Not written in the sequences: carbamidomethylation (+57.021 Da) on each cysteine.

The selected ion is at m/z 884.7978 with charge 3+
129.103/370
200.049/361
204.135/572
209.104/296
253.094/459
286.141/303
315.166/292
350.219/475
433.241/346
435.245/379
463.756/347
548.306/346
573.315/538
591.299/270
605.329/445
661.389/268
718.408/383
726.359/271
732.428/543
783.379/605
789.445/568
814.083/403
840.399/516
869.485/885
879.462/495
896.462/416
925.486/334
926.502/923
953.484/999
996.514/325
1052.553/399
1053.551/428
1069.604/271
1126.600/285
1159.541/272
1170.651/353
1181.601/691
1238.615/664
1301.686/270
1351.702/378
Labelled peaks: no assignments
Leading candidate: no reliable match
Measured neutral mass: 2651.372 Da

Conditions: This one is from Homo sapiens. The study quantifies dehydroalanine and dehydrobutyrine modifications on human lens proteins as a function of donor age and age-related nuclear cataract. Lenses from donors of different age groups, with or without cataract, were dissected into regions and fractionated by solubility before label-free proteomics. Conditions of this sample: material: lens fiber cells; extract: urea-insoluble fraction. Enzyme: trypsin. Peptides were fragmented with HCD and the spectra were recorded on Q Exactive.